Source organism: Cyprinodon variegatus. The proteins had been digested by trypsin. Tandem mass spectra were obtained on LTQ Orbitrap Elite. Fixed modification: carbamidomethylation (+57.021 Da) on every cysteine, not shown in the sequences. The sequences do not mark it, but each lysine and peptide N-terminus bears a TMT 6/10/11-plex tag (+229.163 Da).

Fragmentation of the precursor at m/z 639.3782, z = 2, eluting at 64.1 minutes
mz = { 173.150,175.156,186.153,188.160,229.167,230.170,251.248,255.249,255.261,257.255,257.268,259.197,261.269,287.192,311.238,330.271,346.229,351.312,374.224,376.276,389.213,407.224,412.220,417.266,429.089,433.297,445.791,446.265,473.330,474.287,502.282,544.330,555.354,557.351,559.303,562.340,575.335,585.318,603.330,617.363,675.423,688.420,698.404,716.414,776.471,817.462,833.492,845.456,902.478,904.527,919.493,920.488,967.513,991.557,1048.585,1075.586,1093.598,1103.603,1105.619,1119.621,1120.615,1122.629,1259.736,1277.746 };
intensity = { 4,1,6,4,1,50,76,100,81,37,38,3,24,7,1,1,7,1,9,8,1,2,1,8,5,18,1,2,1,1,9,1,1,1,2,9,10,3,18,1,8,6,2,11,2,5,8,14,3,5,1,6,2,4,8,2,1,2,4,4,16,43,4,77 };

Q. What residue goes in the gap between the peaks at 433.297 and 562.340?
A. The spacing comes out at 129.043. That corresponds to glutamate (E), residue mass 129.043.

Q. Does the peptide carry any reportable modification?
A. No, none to report.

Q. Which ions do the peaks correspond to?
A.
230.170  intact tag
259.197  a1
287.192  b1
346.229  a2
374.224  b2
376.276  y1
417.266  a3
433.297  y2
474.287  a4
502.282  b4
544.330  y3-H2O
562.340  y3
575.335  a5
585.318  b5-H2O
603.330  b5
675.423  y4
688.420  a6
698.404  b6-H2O
716.414  b6
776.471  y5
817.462  a7
833.492  y6
845.456  b7
902.478  b8
904.527  y7
991.557  y8
1277.746  precursor

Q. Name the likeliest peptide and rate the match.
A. GSAGTLEGK - almost certain

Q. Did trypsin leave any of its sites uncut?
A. It has none.

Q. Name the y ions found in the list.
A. y1, y2, y3, y4, y5, y6, y7 and y8.

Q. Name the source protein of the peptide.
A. Alcohol dehydrogenase 1-like (A0A3Q2GMJ4), residues 116 to 124.